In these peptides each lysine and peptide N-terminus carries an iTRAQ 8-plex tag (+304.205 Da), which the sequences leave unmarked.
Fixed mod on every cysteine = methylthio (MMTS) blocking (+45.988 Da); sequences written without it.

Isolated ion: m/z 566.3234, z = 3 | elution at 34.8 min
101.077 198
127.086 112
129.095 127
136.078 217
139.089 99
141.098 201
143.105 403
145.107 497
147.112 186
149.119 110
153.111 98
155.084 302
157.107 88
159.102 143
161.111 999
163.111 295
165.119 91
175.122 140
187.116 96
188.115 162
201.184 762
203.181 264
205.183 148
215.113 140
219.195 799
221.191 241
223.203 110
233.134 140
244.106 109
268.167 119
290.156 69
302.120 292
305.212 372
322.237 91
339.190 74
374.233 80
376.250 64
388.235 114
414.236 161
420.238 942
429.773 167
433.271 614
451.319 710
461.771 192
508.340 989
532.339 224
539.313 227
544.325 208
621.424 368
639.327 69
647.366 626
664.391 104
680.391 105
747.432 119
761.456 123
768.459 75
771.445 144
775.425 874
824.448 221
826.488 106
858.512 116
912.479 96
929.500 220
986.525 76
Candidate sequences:
1. QVDQPGM[Oxidation]IGK (0.99)
PTMs: oxidation on M7
Precursor neutral mass: 1695.948 Da
Matched peaks: whole tag = 305.212, y6-CH4SO(2+) = 429.773, b1 = 433.271, y1 = 451.319, y6(2+) = 461.771, y2 = 508.340, b2 = 532.339, y3 = 621.424, b3 = 647.366, a4 = 747.432, y4 = 768.459, b4 = 775.425, b6-NH3 = 912.479, b6 = 929.500

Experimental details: The study's record names Lupinus albus and Lupinus mutabilis. Sample conditions: material: embryonic axes; time: 96 h in vitro culture; medium: Heller medium. Protease used: trypsin. Instrument for these spectra: Q Exactive.